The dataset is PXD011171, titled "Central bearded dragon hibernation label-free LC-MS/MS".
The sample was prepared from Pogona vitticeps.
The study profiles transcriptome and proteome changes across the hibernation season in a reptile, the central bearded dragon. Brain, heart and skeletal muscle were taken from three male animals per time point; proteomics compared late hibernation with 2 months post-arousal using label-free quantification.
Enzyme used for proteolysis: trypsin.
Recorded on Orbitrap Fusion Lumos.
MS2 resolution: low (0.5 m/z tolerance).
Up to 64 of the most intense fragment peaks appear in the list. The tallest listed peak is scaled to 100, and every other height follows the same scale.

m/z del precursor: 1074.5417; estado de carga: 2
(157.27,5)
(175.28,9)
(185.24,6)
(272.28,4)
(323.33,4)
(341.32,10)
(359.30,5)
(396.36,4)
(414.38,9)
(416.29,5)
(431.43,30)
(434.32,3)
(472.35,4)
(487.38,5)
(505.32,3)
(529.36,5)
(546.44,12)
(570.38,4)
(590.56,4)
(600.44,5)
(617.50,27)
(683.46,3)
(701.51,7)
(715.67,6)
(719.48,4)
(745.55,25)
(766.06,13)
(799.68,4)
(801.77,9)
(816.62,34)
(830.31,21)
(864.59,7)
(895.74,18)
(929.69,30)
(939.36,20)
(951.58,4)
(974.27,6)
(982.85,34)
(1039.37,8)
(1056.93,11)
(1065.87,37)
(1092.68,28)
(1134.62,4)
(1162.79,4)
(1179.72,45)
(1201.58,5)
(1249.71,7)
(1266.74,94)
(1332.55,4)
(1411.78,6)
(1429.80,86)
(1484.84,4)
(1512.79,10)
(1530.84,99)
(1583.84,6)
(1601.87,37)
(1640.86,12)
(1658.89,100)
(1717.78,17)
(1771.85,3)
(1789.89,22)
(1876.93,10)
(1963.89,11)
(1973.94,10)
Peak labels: 175.28 is y1 +R | 431.43 is y3 +QK | 546.44 is y4 +D | 617.50 is y5 +A | 745.55 is y6 +K | 816.62 is y7 +A | 929.69 is y8 +L | 1092.68 is y9 +Y | 1179.72 is y10 +S | 1266.74 is y11 +S | 1429.80 is y12 +Y | 715.67 is y12^2 | 1530.84 is y13 +T | 766.06 is y13^2 | 1601.87 is y14 +A | 801.77 is y14^2 | 1658.89 is y15 +G | 830.31 is y15^2 | 1789.89 is y16 +M | 895.74 is y16^2 | 1876.93 is y17 +S | 939.36 is y17^2 | 1963.89 is y18 +S | 982.85 is y18^2 | 185.24 is b2 +AL | 272.28 is b3 +S | 359.30 is b4 +S | 719.48 is b8 | 1332.55 is b13 | 1717.78 is b17 | 1973.94 is b19 +QK | 414.38 is y3-NH3 | 799.68 is y7-NH3 | 1162.79 is y10-NH3 | 1249.71 is y11-NH3 | 1411.78 is y12-H2O | 1512.79 is y13-H2O | 1583.84 is y14-H2O | 1640.86 is y15-H2O | 1771.85 is y16-H2O | 341.32 is b4-H2O | 472.35 is b5-H2O | 701.51 is b8-H2O | 864.59 is b9-H2O | 951.58 is b10-H2O | 1201.58 is b12-H2O | 1065.87 is prec-H2O^2
Putative peptide: ALSSMGATYSSYLAKADQKR 99%
Modifications: none
Error: +0.3 ppm
Share of listed intensity explained: 92%
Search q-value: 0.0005
Protein's organism: Pogona vitticeps
Measured neutral mass: 2147.069 Da
Order not fixed by the main ion series: A1-L2, Q18-K19